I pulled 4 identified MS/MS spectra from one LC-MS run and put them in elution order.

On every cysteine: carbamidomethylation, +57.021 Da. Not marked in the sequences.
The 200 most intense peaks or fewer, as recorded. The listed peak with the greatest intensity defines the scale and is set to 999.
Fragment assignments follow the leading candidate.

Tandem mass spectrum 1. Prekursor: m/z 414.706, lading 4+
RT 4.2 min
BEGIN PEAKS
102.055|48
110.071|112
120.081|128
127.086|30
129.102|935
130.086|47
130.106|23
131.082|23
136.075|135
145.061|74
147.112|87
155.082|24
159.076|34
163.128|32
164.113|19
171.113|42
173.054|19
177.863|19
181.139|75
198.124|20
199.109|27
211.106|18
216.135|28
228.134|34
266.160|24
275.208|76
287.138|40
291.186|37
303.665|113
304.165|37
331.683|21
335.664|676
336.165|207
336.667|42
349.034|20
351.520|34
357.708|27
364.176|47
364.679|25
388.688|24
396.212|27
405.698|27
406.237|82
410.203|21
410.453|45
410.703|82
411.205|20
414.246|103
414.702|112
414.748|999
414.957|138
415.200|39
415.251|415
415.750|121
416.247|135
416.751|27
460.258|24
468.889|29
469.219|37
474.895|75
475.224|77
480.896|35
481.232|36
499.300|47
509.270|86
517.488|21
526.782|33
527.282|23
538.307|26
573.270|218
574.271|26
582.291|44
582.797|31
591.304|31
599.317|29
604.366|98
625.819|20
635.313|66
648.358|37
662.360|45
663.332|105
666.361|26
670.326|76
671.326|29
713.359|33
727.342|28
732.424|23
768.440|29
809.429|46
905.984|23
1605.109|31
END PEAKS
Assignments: 102.055: Imm-E, 110.071: Imm-H, 120.081: Imm-F, 129.102: y1-18, 130.086: y1-17, 130.106: y1-18 isotope, 136.075: Imm-Y, 147.112: y1, 198.124: b2-18, 199.109: b2-17, 216.135: b2, 275.208: y2, 331.683: y5^2, 351.520: y8^3, 396.212: y6-18^2, 410.203: precursor-18^4, 410.453: precursor-17^4, 410.703: precursor-17^4 isotope, 460.258: y7-18^2, 475.224: b5, 480.896: y12^3, 481.232: y12^3 isotope, 499.300: y4, 526.782: y8^2, 527.282: y8^2 isotope, 582.291: y9-18^2, 582.797: y9-18^2 isotope, 591.304: y9^2, 625.819: y10-18^2, 662.360: y5, 663.332: y11^2, 809.429: y6
Top candidate: SKDGSEDKFYSHKK
Posterior probability: 0.99
Not ruled out: none close
Matched intensity: 33% | Protein's organism: Homo sapiens

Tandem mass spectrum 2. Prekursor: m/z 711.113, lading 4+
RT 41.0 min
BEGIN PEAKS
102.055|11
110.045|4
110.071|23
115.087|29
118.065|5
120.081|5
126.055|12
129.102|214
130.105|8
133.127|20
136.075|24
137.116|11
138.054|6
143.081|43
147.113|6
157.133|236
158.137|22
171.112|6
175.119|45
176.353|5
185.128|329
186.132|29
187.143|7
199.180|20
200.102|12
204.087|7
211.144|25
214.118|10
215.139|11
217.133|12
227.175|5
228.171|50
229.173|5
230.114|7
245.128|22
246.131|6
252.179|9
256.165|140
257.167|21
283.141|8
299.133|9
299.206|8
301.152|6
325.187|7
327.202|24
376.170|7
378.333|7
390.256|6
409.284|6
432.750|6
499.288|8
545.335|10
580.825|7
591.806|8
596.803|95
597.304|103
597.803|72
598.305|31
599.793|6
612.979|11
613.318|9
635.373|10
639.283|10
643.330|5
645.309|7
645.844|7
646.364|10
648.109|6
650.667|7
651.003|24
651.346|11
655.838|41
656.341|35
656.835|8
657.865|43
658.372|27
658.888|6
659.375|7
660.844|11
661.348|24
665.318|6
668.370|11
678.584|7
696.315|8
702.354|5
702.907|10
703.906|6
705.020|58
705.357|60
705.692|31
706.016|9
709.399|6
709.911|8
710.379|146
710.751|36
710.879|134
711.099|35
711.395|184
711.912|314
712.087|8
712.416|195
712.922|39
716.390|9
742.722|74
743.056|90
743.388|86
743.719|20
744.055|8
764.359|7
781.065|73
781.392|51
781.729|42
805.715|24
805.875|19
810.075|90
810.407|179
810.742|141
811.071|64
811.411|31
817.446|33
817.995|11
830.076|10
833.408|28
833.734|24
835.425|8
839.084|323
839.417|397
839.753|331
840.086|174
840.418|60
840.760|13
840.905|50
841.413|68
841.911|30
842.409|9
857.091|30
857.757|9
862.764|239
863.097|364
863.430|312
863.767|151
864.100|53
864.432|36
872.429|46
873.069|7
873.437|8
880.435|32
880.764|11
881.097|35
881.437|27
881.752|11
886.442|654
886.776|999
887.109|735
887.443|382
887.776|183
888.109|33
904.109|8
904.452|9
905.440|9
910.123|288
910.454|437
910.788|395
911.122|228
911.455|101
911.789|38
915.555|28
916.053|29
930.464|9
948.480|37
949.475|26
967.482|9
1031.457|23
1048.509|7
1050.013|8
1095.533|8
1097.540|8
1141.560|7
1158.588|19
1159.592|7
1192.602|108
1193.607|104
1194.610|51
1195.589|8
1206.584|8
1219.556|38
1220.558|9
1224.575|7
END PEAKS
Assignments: 102.055: Imm-E, 110.071: Imm-H, 115.087: internal AA-28, 136.075: Imm-Y, 143.081: internal AA, 157.133: a2, 158.137: a2 isotope, 175.119: y1, 185.128: b2, 186.132: b2 isotope, 214.118: internal AAA, 228.171: a3, 229.173: a3 isotope, 230.114: internal AAS, 256.165: b3, 257.167: b3 isotope, 283.141: internal QPG, 299.206: a4, 301.152: internal AAAS, 327.202: b4, 591.806: y11^2, 612.979: y17^3, 613.318: y17^3 isotope, 650.667: y18^3, 655.838: y12^2, 656.341: y12^2 isotope, 705.020: y19^3, 705.357: y19^3 isotope, 705.692: y19^3 2nd isotope, 742.722: y20^3, 743.056: y20^3 isotope, 743.388: y20^3 2nd isotope, 743.719: y20^3 3rd isotope, 781.065: y21^3, 781.392: y21^3 isotope, 781.729: y21^3 2nd isotope, 810.075: y22^3, 810.407: y22^3 isotope, 810.742: y22^3 2nd isotope, 811.071: y22^3 3rd isotope, 839.084: y23^3, 839.417: y23^3 isotope, 839.753: y23^3 2nd isotope, 840.086: y23^3 3rd isotope, 840.905: y16^2, 841.413: y16^2 isotope, 841.911: y16^2 2nd isotope, 842.409: y16^2 3rd isotope, 862.764: y24^3, 863.097: y24^3 isotope, 863.430: y24^3 2nd isotope, 863.767: y24^3 3rd isotope, 872.429: y8, 873.437: y8 isotope, 886.442: y25^3, 886.776: y25^3 isotope, 887.109: y25^3 2nd isotope, 887.443: y25^3 3rd isotope, 910.123: y26^3, 910.454: y26^3 isotope, 910.788: y26^3 2nd isotope, 911.122: y26^3 3rd isotope, 1097.540: b22-17^2
Top candidate: IAAASSDLYLRPGSEQPGRPGSHGYVR
Posterior probability: 0.99
Not ruled out: none close
Matched intensity: 71% | Protein's organism: Homo sapiens

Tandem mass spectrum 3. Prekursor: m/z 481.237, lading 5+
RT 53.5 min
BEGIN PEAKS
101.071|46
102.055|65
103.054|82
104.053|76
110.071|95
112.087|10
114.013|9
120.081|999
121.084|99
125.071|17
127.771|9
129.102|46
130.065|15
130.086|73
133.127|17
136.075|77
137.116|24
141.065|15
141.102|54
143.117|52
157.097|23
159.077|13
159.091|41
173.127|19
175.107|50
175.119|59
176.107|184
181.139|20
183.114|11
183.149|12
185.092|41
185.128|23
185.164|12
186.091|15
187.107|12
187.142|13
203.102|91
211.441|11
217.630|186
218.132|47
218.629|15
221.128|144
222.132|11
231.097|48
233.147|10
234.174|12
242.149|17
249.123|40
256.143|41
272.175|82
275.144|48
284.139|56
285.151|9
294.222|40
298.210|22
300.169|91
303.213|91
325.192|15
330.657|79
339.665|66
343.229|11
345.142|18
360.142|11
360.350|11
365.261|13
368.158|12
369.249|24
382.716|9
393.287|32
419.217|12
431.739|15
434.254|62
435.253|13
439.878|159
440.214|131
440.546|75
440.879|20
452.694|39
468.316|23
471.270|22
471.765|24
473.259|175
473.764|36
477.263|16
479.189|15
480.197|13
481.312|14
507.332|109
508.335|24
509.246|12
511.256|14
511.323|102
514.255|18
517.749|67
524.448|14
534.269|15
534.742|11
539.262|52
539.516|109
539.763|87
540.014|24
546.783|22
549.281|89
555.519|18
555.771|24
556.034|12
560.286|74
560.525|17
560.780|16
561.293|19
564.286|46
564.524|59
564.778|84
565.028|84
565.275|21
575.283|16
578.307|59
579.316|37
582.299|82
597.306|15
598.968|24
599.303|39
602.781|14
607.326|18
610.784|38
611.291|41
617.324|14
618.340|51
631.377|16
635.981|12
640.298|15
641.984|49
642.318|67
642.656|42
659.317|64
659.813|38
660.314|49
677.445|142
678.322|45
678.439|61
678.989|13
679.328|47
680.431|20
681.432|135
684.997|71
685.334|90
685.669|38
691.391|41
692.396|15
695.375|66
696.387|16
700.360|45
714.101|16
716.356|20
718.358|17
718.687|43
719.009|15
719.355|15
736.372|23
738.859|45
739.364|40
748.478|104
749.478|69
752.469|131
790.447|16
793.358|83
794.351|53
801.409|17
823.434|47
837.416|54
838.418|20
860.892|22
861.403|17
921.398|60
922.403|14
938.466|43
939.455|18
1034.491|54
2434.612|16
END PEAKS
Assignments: 101.071: Imm-Q, 102.055: Imm-E, 104.053: Imm-M, 110.071: Imm-H, 112.087: Imm-R-17, 120.081: Imm-F, 121.084: Imm-F isotope, 159.091: Imm-W, 175.107: internal TT-28, 175.119: y1, 185.092: internal TT-18, 185.128: internal AL, 203.102: internal TT, 217.630: y3^2, 218.132: y3^2 isotope, 221.128: a2, 222.132: a2 isotope, 231.097: internal TE, 242.149: internal LQ, 249.123: b2, 256.143: internal PW-28, 272.175: internal WL-28, 275.144: y4^2, 284.139: internal PW, 300.169: internal WL, 303.213: y2, 330.657: y5-18^2, 339.665: y5^2, 360.142: internal TEE, 434.254: y3, 435.253: y3 isotope, 439.878: y10^3, 440.214: y10^3 isotope, 440.546: y10^3 2nd isotope, 440.879: y10^3 3rd isotope, 452.694: y7-17^2, 517.749: y8^2, 534.269: b9-18^2, 549.281: y4, 598.968: y14^3, 599.303: y14^3 isotope, 610.784: y9^2, 611.291: y9^2 isotope, 641.984: y15^3, 642.318: y15^3 isotope, 642.656: y15^3 2nd isotope, 659.317: y10^2, 659.813: y10^2 isotope, 660.314: y10^2 2nd isotope, 678.322: y5, 684.997: y16^3, 685.334: y16^3 isotope, 685.669: y16^3 2nd isotope, 718.687: y17^3, 793.358: y6, 921.398: y7, 922.403: y7 isotope, 1034.491: y8
Top candidate: FTTEEALRHPWLQDEDMKR
Posterior probability: 0.99
Not ruled out: none close
Matched intensity: 50% | Protein's organism: Homo sapiens

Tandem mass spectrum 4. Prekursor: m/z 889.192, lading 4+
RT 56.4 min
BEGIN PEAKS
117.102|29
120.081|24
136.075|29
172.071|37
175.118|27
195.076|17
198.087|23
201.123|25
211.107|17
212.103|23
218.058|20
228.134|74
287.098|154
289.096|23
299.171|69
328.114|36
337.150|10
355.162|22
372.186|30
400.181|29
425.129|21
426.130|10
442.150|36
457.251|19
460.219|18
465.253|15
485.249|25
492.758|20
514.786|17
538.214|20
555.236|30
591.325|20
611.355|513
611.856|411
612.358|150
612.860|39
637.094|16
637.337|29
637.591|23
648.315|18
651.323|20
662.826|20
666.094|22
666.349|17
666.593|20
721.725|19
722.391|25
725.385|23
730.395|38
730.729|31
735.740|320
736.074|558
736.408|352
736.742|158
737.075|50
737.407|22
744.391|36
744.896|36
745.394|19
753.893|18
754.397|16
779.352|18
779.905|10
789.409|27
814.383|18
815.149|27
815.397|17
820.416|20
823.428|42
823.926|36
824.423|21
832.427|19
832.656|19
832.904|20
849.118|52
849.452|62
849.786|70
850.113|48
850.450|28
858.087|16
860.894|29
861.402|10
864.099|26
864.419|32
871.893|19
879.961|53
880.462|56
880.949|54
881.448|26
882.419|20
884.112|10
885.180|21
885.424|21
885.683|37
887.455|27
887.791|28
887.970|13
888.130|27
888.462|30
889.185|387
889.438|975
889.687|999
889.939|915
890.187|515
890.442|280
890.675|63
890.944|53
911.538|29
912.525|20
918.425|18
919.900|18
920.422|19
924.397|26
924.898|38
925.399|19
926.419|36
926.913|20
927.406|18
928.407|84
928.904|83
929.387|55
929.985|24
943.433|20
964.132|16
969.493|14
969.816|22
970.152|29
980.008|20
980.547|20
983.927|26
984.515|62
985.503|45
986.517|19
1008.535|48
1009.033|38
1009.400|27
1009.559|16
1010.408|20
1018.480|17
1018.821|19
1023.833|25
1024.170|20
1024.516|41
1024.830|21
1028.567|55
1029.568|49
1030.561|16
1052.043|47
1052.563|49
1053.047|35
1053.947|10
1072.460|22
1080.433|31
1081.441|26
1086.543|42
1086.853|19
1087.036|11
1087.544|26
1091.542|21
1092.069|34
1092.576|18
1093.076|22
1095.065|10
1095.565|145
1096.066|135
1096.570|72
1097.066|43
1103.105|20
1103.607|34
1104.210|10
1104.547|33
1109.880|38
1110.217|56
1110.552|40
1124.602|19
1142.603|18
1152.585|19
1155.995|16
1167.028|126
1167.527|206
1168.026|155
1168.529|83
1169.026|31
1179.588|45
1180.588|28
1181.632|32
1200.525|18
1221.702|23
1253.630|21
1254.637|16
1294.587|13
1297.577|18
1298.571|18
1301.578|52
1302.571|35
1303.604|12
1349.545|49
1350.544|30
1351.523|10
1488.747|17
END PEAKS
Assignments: 136.075: Imm-Y, 175.118: y1, 211.107: b2-17, 228.134: b2, 299.171: b3, 457.251: a4, 485.249: b4, 611.355: y11^2, 611.856: y11^2 isotope, 612.358: y11^2 2nd isotope, 612.860: y11^2 3rd isotope, 648.315: b5, 651.323: internal PGDPRQ, 735.740: y19^3, 736.074: y19^3 isotope, 736.408: y19^3 2nd isotope, 736.742: y19^3 3rd isotope, 779.352: b6, 849.118: y23^3, 849.452: y23^3 isotope, 849.786: y23^3 2nd isotope, 850.113: y23^3 3rd isotope, 864.419: y30^4, 887.455: y24^3, 887.791: y24^3 isotope, 888.130: y24^3 2nd isotope, 888.462: y24^3 3rd isotope, 889.185: precursor^4, 889.438: precursor^4 isotope, 889.687: precursor^4 2nd isotope, 889.939: precursor^4 3rd isotope, 1009.400: b8, 1010.408: b8 isotope, 1023.833: y27^3, 1024.170: y27^3 isotope, 1080.433: b9, 1081.441: b9 isotope, 1103.105: y19^2, 1103.607: y19^2 isotope, 1167.028: b20^2, 1167.527: b20^2 isotope, 1168.026: b20^2 2nd isotope, 1168.529: b20^2 3rd isotope, 1221.702: y11, 1349.545: b12, 1350.544: b12 isotope
Top candidate: VQAWYMDDAPGDPRQPHRPDPGRPVGLEQLR
Posterior probability: 0.90
Not ruled out: none close
Matched intensity: 58% | Protein's organism: Homo sapiens

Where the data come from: Origin (species): Homo sapiens. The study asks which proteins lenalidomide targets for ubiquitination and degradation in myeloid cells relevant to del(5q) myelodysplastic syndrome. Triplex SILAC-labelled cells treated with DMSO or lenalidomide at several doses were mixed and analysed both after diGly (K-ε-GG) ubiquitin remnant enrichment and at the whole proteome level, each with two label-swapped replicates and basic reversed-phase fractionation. Sample conditions: extract: whole proteome; method: triplex SILAC (light/medium/heavy), basic reversed-phase fractionation, Q Exactive; silac mix: light lenalidomide 1 uM, medium lenalidomide 10 uM, heavy DMSO; fraction: 09. The digest was prepared with trypsin. Frag. method: HCD.